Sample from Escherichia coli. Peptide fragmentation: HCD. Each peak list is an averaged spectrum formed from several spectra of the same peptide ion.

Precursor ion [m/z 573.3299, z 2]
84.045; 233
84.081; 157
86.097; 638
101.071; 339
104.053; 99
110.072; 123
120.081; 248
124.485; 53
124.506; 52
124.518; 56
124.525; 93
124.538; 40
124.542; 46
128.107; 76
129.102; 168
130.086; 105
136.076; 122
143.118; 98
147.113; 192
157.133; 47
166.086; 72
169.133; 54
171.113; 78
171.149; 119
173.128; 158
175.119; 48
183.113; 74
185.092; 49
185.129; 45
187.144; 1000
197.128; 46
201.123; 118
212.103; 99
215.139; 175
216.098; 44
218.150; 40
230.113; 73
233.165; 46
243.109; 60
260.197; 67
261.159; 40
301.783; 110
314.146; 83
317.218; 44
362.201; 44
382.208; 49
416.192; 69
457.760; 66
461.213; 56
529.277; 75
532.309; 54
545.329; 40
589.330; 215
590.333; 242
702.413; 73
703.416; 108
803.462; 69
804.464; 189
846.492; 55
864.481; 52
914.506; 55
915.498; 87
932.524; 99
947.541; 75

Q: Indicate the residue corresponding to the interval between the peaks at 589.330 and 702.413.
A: The gap equals 113.083 and corresponds to leucine or isoleucine (L/I), which has a residue mass of 113.084.

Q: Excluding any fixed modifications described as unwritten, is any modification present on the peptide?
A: No, there is none to report.

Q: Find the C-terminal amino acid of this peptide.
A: Lysine, K.

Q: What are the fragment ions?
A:
- y1, 147.11
- y2, 260.20
- y6, 532.31
- y7, 589.33
- y8, 702.41
- y9, 803.46
- b2, 215.14
- y1-H2O, 129.10
- y1-NH3, 130.09
- b2-H2O, 197.13
- a2, 187.14
- internal SGA, 216.10
- imm Q-NH3, 84.05
- imm K-NH3, 84.08
- imm L/I, 86.10
- imm Q, 101.07

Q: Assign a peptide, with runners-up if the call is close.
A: TIQTLGGSGALK
Chance of being right: 99%

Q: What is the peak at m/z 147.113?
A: m/z 147.113 represents y1, namely the last residue (K), charge 1+.

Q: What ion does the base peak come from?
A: What appears at m/z 187.144 is a2, namely the first 2 residues (TI), charge 1+, minus CO.

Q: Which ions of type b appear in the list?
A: b2.